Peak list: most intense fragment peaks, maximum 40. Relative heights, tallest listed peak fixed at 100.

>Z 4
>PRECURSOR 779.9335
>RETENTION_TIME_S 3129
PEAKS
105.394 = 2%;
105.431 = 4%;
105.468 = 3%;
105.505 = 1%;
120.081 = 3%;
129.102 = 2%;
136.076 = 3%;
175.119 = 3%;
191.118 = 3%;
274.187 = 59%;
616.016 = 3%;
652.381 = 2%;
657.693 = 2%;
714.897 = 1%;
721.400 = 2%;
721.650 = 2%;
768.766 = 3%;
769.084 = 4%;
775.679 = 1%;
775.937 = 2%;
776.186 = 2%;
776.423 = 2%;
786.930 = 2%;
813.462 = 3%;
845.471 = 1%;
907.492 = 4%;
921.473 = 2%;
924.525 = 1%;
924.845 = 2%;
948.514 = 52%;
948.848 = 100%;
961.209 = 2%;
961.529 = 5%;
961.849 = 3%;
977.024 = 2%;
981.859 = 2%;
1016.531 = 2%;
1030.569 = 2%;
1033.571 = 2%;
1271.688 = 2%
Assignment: AFPILRDLMVDRSALDRIIAAGGYIDVR, probability 0.90
Mods: none; Intensity explained: 85%; Backbone bonds with an ion: 8 of 27; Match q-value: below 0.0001; From protein: 4Fe-4S ferredoxin iron-sulfur binding domain protein (Amuc_0984, B2UQS8); Location: 110-137; Taxon: Akkermansia muciniphila; Neutral mass: 3115.705 Da; Stretches of unproven order: A1-D7, L8-M9, V10-D11, S13-D16, R17-I19, A20-D26
Peaks accounted for: 948.848 = b26^3+ 13C, 274.187 = y2, 948.514 = b26^3+, 907.492 = b16^2+, 813.462 = b7, 175.119 = y1, 768.766 = y21^3+, 616.016 = y17^3+, 136.076 = immonium Y, 120.081 = immonium F, 191.118 = a2, 1271.688 = b11, 776.186 = parent-17^4+ 13C2, 652.381 = y12^2+, 775.937 = parent-17^4+ 13C, 1033.571 = b18-17^2+, 977.024 = b17-17^2+, 921.473 = y9, 1030.569 = y19^2+, 845.471 = y16^2+, 775.679 = parent-17^4+

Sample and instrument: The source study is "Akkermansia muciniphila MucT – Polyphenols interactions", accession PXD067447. Sample: Akkermansia muciniphila ATCC BAA-835. Sample conditions: strain: MucT (ATCC BAA-835); material: cells; medium: basal medium; treatment: vehicle control; time: 21 h. Cleaved with trypsin. Run on Orbitrap Exploris 480, fragmented with HCD.